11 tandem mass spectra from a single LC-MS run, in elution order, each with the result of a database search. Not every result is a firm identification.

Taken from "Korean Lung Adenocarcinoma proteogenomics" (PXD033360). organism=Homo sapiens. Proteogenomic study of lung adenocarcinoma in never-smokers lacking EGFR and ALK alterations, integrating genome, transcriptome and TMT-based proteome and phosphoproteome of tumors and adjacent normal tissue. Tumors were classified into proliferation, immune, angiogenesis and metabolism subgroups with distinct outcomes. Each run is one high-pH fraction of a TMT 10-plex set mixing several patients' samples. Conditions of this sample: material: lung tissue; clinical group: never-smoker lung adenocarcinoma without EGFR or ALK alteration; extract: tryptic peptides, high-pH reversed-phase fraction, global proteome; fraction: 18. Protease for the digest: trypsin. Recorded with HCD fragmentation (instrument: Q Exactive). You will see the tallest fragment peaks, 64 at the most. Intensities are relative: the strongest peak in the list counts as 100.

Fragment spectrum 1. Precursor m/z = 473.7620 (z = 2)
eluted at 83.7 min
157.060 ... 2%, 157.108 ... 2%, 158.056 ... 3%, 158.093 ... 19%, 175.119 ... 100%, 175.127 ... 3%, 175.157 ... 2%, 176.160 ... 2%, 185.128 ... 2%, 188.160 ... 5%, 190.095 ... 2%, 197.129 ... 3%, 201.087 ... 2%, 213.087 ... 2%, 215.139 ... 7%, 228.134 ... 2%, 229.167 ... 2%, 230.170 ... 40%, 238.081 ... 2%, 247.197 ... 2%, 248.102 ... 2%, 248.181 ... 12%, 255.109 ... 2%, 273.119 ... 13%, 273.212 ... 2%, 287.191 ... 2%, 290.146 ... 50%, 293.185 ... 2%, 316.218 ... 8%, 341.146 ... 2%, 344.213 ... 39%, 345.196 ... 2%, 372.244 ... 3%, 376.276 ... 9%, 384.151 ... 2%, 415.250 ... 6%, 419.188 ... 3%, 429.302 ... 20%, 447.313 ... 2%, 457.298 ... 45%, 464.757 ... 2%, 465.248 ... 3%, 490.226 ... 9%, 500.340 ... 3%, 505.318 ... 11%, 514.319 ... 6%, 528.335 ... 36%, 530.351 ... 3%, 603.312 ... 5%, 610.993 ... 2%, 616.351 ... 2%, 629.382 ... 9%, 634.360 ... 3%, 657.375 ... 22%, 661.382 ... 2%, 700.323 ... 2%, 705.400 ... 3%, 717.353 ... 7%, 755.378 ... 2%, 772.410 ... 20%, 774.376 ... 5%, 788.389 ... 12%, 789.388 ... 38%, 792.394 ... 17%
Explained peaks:
m/z 175.119: y1 +R
m/z 290.146: y2 +D
m/z 419.188: y3 +Q[+0.9840]
m/z 603.312: y5 +AL
m/z 287.191: b1 +[+229.1629]-G
m/z 344.213: b2 +G
m/z 415.250: b3 +A
m/z 528.335: b4 +L
m/z 657.375: b5 +Q[+0.9840]
m/z 772.410: b6 +D
m/z 157.108: y1-H2O
m/z 158.093: y1-NH3
m/z 273.119: y2-NH3
m/z 755.378: b6-NH3
m/z 316.218: a2
m/z 500.340: a4
m/z 629.382: a5
m/z 464.757: p-H2O(2+)
m/z 465.248: p-NH3(2+)
m/z 185.128: AL internal
m/z 230.170: whole tag
Call: [+229.1629]-GGALQ[+0.9840]DR
Match probability: 0.99
Could also be: nothing close
Mass error: +1.3 ppm
Protein's organism: Homo sapiens

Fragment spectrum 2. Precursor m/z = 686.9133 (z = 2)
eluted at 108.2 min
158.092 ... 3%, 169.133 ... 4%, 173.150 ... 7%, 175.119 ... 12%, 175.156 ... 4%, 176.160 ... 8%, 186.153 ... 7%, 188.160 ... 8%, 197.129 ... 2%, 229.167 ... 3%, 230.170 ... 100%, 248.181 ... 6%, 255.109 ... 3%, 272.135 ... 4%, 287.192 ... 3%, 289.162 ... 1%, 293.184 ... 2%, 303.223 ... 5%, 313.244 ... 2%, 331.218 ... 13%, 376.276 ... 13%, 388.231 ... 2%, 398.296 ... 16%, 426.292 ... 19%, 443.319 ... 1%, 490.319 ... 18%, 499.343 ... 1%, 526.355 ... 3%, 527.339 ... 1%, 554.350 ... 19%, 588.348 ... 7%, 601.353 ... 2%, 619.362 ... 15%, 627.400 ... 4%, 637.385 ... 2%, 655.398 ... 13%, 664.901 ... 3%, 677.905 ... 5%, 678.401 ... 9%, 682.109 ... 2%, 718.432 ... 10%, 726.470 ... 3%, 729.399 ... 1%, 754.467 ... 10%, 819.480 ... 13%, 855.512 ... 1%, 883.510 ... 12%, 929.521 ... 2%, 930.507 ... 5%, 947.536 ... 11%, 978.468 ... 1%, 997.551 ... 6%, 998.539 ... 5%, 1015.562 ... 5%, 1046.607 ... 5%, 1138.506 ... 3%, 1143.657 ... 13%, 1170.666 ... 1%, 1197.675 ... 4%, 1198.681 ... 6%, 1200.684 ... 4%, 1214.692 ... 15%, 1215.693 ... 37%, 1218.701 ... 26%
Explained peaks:
m/z 376.276: y1 +K[+229.1629]
m/z 490.319: y2 +N
m/z 619.362: y3 +E
m/z 718.432: y4 +V
m/z 819.480: y5 +T
m/z 947.536: y6 +Q
m/z 1046.607: y7 +V
m/z 426.292: b2 +[+229.1629]-PV
m/z 554.350: b3 +Q
m/z 655.398: b4 +T
m/z 754.467: b5 +V
m/z 883.510: b6 +E
m/z 997.551: b7 +N
m/z 601.353: y3-H2O
m/z 929.521: y6-H2O
m/z 930.507: y6-NH3
m/z 637.385: b4-H2O
m/z 398.296: a2
m/z 526.355: a3
m/z 627.400: a4
m/z 726.470: a5
m/z 855.512: a6
m/z 677.905: p-H2O(2+)
m/z 678.401: p-NH3(2+)
m/z 230.170: whole tag
Call: [+229.1629]-PVQTVENK[+229.1629]
Match probability: 0.99
Could also be: nothing close
Mass error: -0.5 ppm
Protein's organism: Homo sapiens

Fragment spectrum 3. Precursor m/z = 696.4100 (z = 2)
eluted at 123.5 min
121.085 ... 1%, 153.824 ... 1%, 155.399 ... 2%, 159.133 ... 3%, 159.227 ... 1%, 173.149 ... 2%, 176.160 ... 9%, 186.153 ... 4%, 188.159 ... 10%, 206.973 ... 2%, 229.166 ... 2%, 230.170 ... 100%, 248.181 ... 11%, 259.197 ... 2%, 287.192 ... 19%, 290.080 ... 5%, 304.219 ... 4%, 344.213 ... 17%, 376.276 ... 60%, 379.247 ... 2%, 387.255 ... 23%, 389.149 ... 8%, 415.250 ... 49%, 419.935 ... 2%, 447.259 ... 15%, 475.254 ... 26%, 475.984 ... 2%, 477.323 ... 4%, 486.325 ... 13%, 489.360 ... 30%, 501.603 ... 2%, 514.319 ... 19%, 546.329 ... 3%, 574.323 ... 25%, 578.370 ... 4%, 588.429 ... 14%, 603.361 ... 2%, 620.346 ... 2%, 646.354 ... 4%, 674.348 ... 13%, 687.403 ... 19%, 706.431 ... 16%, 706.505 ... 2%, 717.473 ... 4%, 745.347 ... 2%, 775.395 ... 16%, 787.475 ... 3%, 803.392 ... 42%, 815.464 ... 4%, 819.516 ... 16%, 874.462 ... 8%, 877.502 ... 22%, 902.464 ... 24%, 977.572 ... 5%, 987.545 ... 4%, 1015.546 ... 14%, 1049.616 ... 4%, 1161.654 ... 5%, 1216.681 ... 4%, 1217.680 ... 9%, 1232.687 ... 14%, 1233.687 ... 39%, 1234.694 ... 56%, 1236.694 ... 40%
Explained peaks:
m/z 376.276: y1 +K[+229.1629]
m/z 489.360: y2 +L
m/z 588.429: y3 +V
m/z 717.473: y4 +E
m/z 877.502: y5 +C[+57.0215]
m/z 287.192: b1 +[+229.1629]-G
m/z 415.250: b2 +Q
m/z 514.319: b3 +V
m/z 674.348: b4 +C[+57.0215]
m/z 803.392: b5 +E
m/z 902.464: b6 +V
m/z 1015.546: b7 +L
m/z 259.197: a1
m/z 387.255: a2
m/z 486.325: a3
m/z 646.354: a4
m/z 775.395: a5
m/z 874.462: a6
m/z 987.545: a7
m/z 687.403: p-NH3(2+)
m/z 290.080: C[+57.0215]E internal
m/z 389.149: VC[+57.0215]E internal
m/z 230.170: whole tag
Call: [+229.1629]-GQVC[+57.0215]EVLK[+229.1629] selected as M+1
Match probability: 0.99
Could also be: nothing close
Protein's organism: Homo sapiens

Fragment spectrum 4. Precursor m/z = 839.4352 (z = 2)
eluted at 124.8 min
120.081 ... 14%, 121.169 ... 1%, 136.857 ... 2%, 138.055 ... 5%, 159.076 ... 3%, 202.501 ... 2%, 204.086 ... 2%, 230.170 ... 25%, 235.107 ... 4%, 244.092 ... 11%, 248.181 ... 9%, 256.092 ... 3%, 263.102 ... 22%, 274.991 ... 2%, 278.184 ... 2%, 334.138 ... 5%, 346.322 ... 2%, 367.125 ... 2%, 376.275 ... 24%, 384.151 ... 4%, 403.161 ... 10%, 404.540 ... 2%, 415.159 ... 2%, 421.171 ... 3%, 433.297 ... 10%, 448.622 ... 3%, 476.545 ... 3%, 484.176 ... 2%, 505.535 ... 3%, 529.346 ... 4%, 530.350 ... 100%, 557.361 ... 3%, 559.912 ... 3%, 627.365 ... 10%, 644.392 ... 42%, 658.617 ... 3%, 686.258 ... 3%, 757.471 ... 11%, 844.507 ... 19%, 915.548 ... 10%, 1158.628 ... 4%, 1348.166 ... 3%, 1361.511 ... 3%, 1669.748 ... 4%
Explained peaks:
m/z 376.275: y1 +K[+229.1629]
m/z 433.297: y2 +G
m/z 530.350: y3 +P
m/z 644.392: y4 +N
m/z 757.471: y5 +I
m/z 844.507: y6 +S
m/z 915.548: y7 +A
m/z 1158.628: y9 +DQ
m/z 263.102: b2 +FD
m/z 334.138: b3 +A
m/z 421.171: b4 +S
m/z 627.365: y4-NH3
m/z 403.161: b4-H2O
m/z 235.107: a2
m/z 159.076: AS internal
m/z 244.092: DQ internal
m/z 120.081: F immonium
m/z 230.170: whole tag
Call: FDASVDQASINPGK[+229.1629]
Match probability: 0.99
Could also be: nothing close
Mass error: -0.8 ppm
Protein's organism: Homo sapiens

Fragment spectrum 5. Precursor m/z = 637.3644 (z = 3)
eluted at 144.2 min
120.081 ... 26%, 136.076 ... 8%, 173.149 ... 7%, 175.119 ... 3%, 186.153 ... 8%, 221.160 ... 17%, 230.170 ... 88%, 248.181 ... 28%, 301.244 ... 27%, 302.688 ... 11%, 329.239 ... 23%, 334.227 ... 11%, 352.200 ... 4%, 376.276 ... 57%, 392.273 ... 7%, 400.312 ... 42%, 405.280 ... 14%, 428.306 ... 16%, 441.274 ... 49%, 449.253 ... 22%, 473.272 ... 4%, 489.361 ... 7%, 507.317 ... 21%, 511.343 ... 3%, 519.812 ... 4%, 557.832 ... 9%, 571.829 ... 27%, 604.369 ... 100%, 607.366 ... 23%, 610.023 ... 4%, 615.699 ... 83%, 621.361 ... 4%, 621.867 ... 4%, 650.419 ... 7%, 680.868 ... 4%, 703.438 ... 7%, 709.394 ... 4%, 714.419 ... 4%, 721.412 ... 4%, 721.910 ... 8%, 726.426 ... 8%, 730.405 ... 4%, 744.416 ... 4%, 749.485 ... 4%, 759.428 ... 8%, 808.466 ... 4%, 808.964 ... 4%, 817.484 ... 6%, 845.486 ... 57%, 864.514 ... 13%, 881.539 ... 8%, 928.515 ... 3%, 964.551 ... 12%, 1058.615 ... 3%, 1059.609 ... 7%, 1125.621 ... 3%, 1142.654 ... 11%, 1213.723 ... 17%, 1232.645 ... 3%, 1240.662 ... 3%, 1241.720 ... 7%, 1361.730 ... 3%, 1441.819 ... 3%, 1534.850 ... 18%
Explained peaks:
m/z 376.276: y1 +K[+229.1629]
m/z 507.317: y2 +M
m/z 604.369: y3 +P
m/z 302.688: y3(2+)
m/z 703.438: y4 +V
m/z 817.484: y5 +N
m/z 964.551: y6 +F
m/z 329.239: b1 +[+229.1629]-V
m/z 428.306: b2 +V
m/z 473.272: b6(2+)
m/z 511.343: b3-CH4SO
m/z 714.419: b4-NH3
m/z 881.539: b6-CH4SO
m/z 928.515: b6-NH3
m/z 1142.654: b8-CH4SO
m/z 1241.720: b9-CH4SO
m/z 301.244: a1
m/z 400.312: a2
m/z 615.699: p-CH4SO(3+)
m/z 120.081: F immonium
m/z 230.170: whole tag
Call: [+229.1629]-VVM[+15.9949]RVDFNVPMK[+229.1629] selected as M+1
Match probability: 0.99
Could also be: nothing close
Protein's organism: Homo sapiens

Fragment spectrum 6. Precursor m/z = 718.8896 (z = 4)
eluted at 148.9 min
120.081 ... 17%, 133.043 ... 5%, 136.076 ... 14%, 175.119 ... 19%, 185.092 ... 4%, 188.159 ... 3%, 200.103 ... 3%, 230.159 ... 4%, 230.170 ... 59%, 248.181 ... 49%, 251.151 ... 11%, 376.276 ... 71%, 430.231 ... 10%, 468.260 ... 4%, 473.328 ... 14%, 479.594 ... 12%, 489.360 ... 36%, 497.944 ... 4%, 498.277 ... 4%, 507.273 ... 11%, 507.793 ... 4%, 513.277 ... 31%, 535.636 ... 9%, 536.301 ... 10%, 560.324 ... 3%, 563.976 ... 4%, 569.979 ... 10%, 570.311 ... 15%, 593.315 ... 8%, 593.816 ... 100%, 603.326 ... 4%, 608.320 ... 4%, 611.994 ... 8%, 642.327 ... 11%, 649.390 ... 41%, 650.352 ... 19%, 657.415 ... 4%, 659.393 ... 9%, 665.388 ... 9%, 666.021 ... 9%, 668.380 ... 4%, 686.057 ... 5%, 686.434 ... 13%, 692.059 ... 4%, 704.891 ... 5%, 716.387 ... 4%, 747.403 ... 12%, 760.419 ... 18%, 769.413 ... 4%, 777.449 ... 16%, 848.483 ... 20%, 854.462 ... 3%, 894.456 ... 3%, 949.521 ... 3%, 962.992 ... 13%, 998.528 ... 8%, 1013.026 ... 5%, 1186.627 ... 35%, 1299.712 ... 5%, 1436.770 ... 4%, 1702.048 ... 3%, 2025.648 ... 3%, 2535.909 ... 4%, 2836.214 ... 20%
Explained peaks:
m/z 376.276: y1 +K[+229.1629]
m/z 489.360: y2 +L
m/z 649.390: y3 +C[+57.0215]
m/z 777.449: y4 +Q
m/z 848.483: y5 +A
m/z 251.151: b2(2+) +[+229.1629]-RD
m/z 507.793: b7(2+)
m/z 536.301: b8(2+) +G
m/z 1186.627: b9 +D
m/z 593.816: b9(2+)
m/z 1299.712: b10 +I
m/z 650.352: b10(2+)
m/z 1436.770: b11 +H
m/z 479.594: b11(3+)
m/z 769.413: b12(2+) +T
m/z 513.277: b12(3+)
m/z 854.462: b14(2+) +LG
m/z 569.979: b14(3+)
m/z 962.992: b16(2+) +C[+57.0215]G
m/z 642.327: b16(3+)
m/z 760.419: y4-NH3
m/z 200.103: AQ internal
m/z 133.043: C(cam) immonium
m/z 230.170: whole tag
m/z 570.311: b14(3+) M+1
Call: [+229.1629]-RDLALSEGDIHTLGC[+57.0215]GVAQC[+57.0215]LK[+229.1629] selected as M+1
Match probability: 0.99
Could also be: nothing close
Protein's organism: Homo sapiens

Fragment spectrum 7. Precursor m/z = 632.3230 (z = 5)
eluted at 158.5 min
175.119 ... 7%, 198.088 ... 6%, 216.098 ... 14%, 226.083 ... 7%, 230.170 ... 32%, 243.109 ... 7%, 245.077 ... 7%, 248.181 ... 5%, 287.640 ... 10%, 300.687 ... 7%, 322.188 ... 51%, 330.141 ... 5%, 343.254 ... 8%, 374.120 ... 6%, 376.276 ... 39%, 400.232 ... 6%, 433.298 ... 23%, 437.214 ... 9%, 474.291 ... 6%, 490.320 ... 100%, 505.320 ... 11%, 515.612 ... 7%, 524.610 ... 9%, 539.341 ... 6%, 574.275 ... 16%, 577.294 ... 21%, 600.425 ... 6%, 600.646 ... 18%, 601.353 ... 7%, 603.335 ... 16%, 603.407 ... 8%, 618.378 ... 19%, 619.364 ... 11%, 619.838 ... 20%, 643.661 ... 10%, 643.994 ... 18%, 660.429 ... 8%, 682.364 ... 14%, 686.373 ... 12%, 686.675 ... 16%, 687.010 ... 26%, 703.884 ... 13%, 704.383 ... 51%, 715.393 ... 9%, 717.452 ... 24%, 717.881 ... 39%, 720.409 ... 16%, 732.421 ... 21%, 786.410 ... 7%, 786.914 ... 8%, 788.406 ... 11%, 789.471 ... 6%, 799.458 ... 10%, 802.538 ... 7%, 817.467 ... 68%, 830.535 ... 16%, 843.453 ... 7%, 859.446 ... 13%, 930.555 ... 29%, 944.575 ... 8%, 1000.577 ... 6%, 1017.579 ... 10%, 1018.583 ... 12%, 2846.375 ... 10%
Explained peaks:
m/z 175.119: y1 +R
m/z 322.188: y2 +F
m/z 437.214: y3 +D
m/z 574.275: y4 +H
m/z 287.640: y4(2+)
m/z 788.406: y6 +TL
m/z 859.446: y7 +A
m/z 577.294: b10(2+)
m/z 682.364: b12(2+) +LP
m/z 717.881: b13(2+) +A
m/z 786.410: b14(2+) +H
m/z 524.610: b14(3+)
m/z 600.646: b16(3+) +LD
m/z 643.661: b17(3+) +E
m/z 686.675: b18(3+) +E
m/z 374.120: DEE internal
m/z 230.170: whole tag
m/z 643.994: b17(3+) M+1
m/z 687.010: b18(3+) M+1
m/z 786.914: b14(2+) M+1
Call: [+229.1629]-GEAGERGPP[+15.9949]GLPAHLDEELQATLHDFR
Match probability: 0.70
Could also be: something unlisted (prob. 0.30)

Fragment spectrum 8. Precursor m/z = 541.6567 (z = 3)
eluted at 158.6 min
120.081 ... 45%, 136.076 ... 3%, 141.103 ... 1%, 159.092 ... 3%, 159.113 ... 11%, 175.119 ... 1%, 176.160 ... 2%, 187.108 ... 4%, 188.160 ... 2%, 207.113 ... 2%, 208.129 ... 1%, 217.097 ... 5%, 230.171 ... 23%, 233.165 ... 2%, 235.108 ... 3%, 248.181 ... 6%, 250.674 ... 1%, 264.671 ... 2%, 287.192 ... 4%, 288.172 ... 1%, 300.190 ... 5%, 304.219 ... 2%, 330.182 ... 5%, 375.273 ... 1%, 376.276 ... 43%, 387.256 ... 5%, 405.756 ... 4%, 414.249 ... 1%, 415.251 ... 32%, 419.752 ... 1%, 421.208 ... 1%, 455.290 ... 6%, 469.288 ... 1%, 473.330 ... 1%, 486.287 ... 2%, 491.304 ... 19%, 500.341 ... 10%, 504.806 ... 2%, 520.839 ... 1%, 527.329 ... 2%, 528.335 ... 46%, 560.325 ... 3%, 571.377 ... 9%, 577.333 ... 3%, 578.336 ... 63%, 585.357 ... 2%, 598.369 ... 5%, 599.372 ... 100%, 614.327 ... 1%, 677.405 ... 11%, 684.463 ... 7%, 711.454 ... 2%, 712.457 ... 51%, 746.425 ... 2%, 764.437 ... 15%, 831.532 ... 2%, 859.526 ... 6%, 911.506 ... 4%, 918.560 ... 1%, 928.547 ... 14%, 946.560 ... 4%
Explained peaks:
m/z 376.276: y1 +K[+229.1629]
m/z 491.304: y2 +D
m/z 578.336: y3 +S
m/z 677.405: y4 +V
m/z 764.437: y5 +S
m/z 911.506: y6 +F
m/z 287.192: b1 +[+229.1629]-G
m/z 415.251: b2 +Q
m/z 528.335: b3 +L
m/z 599.372: b4 +A
m/z 712.457: b5 +L
m/z 859.526: b6 +F
m/z 946.560: b7 +S
m/z 560.325: y3-H2O
m/z 746.425: y5-H2O
m/z 928.547: b7-H2O
m/z 387.256: a2
m/z 500.341: a3
m/z 571.377: a4
m/z 684.463: a5
m/z 831.532: a6
m/z 918.560: a7
m/z 159.113: SV-CO internal
m/z 187.108: SV internal
m/z 207.113: FS-CO internal
m/z 217.097: FS-H2O internal
m/z 235.108: FS internal
m/z 421.208: FSVS internal
m/z 120.081: F immonium
m/z 230.171: whole tag
Call: [+229.1629]-GQLALFSVSDK[+229.1629]
Match probability: 0.99
Could also be: nothing close
Mass error: +2.3 ppm
Protein's organism: Homo sapiens

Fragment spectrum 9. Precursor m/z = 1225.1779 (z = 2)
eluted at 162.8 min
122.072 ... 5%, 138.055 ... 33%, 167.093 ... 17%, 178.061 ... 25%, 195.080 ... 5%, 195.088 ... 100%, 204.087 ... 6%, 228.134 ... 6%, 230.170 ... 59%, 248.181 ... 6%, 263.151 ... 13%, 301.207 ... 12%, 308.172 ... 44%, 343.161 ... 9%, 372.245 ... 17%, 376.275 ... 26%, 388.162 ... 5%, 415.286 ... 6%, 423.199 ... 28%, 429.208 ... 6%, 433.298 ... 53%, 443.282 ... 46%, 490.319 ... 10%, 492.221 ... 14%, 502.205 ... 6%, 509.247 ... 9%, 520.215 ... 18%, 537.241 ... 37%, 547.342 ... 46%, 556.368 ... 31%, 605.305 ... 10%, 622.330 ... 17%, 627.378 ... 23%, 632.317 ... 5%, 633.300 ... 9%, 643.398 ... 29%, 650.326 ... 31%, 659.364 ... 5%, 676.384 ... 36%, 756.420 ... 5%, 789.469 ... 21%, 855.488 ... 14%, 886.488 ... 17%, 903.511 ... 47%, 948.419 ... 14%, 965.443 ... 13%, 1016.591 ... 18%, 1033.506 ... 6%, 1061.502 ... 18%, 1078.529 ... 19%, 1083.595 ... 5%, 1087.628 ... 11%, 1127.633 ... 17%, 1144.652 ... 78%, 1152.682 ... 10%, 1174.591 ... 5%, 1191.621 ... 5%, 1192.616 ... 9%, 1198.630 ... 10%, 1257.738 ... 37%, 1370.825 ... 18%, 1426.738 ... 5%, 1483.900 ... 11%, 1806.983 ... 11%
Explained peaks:
m/z 376.275: y1 +K[+229.1629]
m/z 433.298: y2 +G
m/z 490.319: y3 +G
m/z 627.378: y4 +H
m/z 756.420: y5 +E
m/z 855.488: y6 +V
m/z 1083.595: y8 +ID
m/z 1198.630: y9 +D
m/z 1426.738: y11 +EV
m/z 1806.983: y15
m/z 301.207: b1 +[+229.1629]-A
m/z 372.245: b2 +A
m/z 443.282: b3 +A
m/z 556.368: b4 +L
m/z 643.398: b5 +S
m/z 1152.682: b10
m/z 415.286: a3
m/z 423.199: VEHG internal
m/z 230.170: whole tag
Call: [+229.1629]-AAALSPLGIEVDIDVEHGGK[+229.1629]
Match probability: 0.90
Could also be: nothing close
Mass error: -8.9 ppm
Protein's organism: Homo sapiens

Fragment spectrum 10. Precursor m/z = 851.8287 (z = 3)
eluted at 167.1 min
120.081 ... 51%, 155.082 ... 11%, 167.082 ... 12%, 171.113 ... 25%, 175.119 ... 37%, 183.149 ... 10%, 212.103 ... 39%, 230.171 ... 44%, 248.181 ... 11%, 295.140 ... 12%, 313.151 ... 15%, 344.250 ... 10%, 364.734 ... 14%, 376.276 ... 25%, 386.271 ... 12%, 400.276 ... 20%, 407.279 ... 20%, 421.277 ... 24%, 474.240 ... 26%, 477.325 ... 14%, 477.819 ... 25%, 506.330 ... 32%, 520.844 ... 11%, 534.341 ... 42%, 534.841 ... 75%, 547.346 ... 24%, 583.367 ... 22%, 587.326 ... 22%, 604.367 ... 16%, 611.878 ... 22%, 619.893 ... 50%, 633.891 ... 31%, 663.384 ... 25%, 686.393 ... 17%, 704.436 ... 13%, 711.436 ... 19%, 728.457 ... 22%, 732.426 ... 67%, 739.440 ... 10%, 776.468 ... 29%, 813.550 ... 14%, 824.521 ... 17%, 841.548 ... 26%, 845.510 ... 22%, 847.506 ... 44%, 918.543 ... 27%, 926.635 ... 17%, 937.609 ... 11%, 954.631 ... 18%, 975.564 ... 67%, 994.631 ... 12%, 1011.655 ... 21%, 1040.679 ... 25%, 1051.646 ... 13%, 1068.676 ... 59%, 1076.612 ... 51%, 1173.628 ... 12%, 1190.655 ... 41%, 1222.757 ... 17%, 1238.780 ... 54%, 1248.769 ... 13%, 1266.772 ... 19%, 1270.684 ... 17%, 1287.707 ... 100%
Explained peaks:
m/z 175.119: y1 +R
m/z 534.341: y4 +FVL
m/z 663.384: y5 +E
m/z 776.468: y6 +L
m/z 847.506: y7 +A
m/z 918.543: y8 +A
m/z 975.564: y9 +G
m/z 1076.612: y10 +T
m/z 1190.655: y11 +N
m/z 1287.707: y12 +P
m/z 386.271: b1 +[+229.1629]-R
m/z 728.457: b4 +QLT
m/z 364.734: b4(2+)
m/z 841.548: b5 +L
m/z 421.277: b5(2+)
m/z 954.631: b6 +L
m/z 477.819: b6(2+)
m/z 1011.655: b7 +G
m/z 506.330: b7(2+)
m/z 1068.676: b8 +G
m/z 534.841: b8(2+)
m/z 583.367: b9(2+) +P
m/z 1266.772: b10 +T
m/z 633.891: b10(2+)
m/z 739.440: b12(2+) +PN
m/z 1173.628: y11-NH3
m/z 1270.684: y12-NH3
m/z 711.436: b4-NH3
m/z 824.521: b5-NH3
m/z 937.609: b6-NH3
m/z 994.631: b7-NH3
m/z 1051.646: b8-NH3
m/z 1248.769: b10-H2O
m/z 813.550: a5
m/z 926.635: a6
m/z 1040.679: a8
m/z 1238.780: a10
m/z 155.082: GP internal
m/z 171.113: LG internal
m/z 212.103: PN internal
m/z 295.140: TPN-H2O internal
m/z 313.151: TPN internal
m/z 120.081: F immonium
m/z 230.171: whole tag
Call: [+229.1629]-RQLTLLGGPTPNTGAALEFVLR
Match probability: 0.99
Could also be: nothing close
Mass error: +0.0 ppm
Protein's organism: Homo sapiens

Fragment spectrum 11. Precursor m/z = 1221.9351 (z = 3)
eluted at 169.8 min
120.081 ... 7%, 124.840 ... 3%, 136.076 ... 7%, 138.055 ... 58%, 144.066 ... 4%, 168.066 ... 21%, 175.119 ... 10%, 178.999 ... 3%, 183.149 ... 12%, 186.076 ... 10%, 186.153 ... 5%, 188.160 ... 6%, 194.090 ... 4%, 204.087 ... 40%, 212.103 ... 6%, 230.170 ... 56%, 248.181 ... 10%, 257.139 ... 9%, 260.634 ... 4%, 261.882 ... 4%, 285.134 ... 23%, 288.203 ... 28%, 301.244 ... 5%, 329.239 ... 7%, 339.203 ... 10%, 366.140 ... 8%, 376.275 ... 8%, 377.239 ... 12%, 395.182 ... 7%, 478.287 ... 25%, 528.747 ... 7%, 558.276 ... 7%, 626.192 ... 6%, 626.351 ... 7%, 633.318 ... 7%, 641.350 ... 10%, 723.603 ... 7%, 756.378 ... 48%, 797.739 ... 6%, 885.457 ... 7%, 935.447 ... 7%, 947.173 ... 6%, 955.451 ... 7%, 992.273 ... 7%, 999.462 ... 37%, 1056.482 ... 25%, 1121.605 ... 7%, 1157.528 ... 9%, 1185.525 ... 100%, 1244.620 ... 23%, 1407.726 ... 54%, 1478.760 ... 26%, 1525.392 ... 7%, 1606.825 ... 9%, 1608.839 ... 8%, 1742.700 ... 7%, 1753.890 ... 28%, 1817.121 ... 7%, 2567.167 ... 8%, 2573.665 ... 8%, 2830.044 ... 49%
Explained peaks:
m/z 175.119: y1 +R
m/z 288.203: y2 +L
m/z 1407.726: y12
m/z 1478.760: y13 +A
m/z 1606.825: y14 +Q
m/z 1753.890: y15 +F
m/z 377.239: b1 +[+229.1629]-F
m/z 478.287: b2 +T
m/z 641.350: b3 +Y
m/z 756.378: b4 +D
m/z 999.462: b6 +QD
m/z 1056.482: b7 +G
m/z 1185.525: b8 +E
m/z 2567.167: b20-NH3
m/z 1157.528: a8
m/z 257.139: FH-CO internal
m/z 285.134: FH internal
m/z 339.203: PIQ internal
m/z 120.081: F immonium
m/z 136.076: Y immonium
m/z 230.170: whole tag
Call: [+229.1629]-FTYDQDGEPIQTFHFQAPTMATYQVVELR selected as M+2
Match probability: 0.90
Could also be: nothing close
Protein's organism: Homo sapiens